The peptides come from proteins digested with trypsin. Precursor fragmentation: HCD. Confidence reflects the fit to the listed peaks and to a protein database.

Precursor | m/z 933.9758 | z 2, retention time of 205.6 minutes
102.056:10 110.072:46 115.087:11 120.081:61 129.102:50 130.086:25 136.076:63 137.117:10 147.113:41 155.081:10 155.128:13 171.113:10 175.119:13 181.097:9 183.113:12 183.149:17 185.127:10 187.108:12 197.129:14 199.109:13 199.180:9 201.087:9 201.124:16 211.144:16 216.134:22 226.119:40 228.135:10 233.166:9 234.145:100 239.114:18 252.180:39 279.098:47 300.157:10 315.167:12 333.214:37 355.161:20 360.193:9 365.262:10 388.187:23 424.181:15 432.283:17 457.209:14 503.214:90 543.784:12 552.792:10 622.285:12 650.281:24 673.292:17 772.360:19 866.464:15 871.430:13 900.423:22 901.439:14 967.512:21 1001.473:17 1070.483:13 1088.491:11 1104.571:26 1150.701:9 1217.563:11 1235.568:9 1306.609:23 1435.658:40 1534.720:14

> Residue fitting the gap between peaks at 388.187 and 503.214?
The gap is 115.027, which matches aspartate (D), residue mass 115.027.

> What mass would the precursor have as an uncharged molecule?
The neutral mass is 1865.937 Da, from (m/z − 1.00728) × 2.

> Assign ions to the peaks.
147.113 → y1 +K
234.145 → y2 +S
333.214 → y3 +V
432.283 → y4 +V
866.464 → y8
967.512 → y9 +T
1104.571 → y10 +H
552.792 → y10++
388.187 → b3 +(-17.03)-QLY
503.214 → b4 +D
650.281 → b5 +F
900.423 → b7 +IH
1001.473 → b8 +T
1235.568 → b10 +SF
1306.609 → b11 +A
1435.658 → b12 +E
1534.720 → b13 +V
129.102 → y1-H2O
130.086 → y1-NH3
216.134 → y2-H2O
543.784 → y10-H2O++
1070.483 → b9-H2O
1217.563 → b10-H2O
197.129 → a2
360.193 → a3
622.285 → a5
187.108 → int. VS
201.087 → int. AE
239.114 → int. HT
279.098 → int. YD
300.157 → int. AEV
102.056 → immonium E
110.072 → immonium H
120.081 → immonium F
136.076 → immonium Y

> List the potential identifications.
(-17.03)-QLYDFIHTSFAEVVSK
Confidence: confident
Alternatives: none close